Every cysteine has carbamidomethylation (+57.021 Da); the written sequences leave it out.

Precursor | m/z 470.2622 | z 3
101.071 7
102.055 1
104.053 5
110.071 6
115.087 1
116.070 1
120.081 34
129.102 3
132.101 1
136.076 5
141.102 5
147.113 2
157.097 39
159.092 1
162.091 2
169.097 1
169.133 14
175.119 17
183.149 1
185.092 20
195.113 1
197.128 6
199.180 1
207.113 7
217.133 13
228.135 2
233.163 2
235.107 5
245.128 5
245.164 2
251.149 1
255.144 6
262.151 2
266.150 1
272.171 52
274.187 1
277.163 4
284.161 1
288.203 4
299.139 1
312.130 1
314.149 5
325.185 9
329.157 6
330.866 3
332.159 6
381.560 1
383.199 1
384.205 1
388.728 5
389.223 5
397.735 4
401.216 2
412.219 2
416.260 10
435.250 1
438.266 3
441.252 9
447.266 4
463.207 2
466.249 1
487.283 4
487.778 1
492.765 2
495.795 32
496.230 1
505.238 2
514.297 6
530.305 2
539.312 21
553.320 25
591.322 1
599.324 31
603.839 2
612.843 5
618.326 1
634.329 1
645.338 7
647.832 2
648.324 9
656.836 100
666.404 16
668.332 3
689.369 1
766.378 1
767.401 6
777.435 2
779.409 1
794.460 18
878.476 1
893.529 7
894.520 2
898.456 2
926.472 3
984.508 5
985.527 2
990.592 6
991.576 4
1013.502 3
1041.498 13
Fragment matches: 175.119 [y1 +R] | 288.203 [y2 +L] | 416.260 [y3 +Q] | 553.320 [y4 +H] | 277.163 [y4++] | 666.404 [y5 +L] | 794.460 [y6 +Q] | 397.735 [y6++] | 893.529 [y7 +V] | 447.266 [y7++] | 990.592 [y8 +P] | 495.795 [y8++] | 539.312 [y9++ +S] | 612.843 [y10++ +F] | 441.252 [y11+++ +P] | 185.092 [b2 +SP] | 332.159 [b3 +F] | 777.435 [y6-NH3] | 389.223 [y6-NH3++] | 487.283 [y8-NH3++] | 530.305 [y9-H2O++] | 603.839 [y10-H2O++] | 314.149 [b3-H2O] | 157.097 [a2] | 169.133 [internal PV-CO] | 197.128 [internal PV] | 207.113 [internal FS-CO] | 217.133 [internal PF-CO] | 228.135 [internal VQ] | 235.107 [internal FS] | 245.128 [internal PF] | 251.149 [internal LH] | 266.150 [internal SPV-H2O] | 284.161 [internal SPV] | 325.185 [internal PVQ] | 412.219 [internal SPVQ] | 101.071 [immonium Q] | 110.071 [immonium H] | 120.081 [immonium F]
Interpretation: SPFSPVQLHQLR (confidence 99%)
Mods: none; Molecular formula: C64H101N19O17; Protein match: SWI/SNF-related matrix-associated actin-dependent regulator of chromatin subfamily A member 2 (SMARCA2, P51531); Position in protein: 172-183; Species: Homo sapiens

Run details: The sample material stems from Homo sapiens. The spectra were recorded with HCD fragmentation.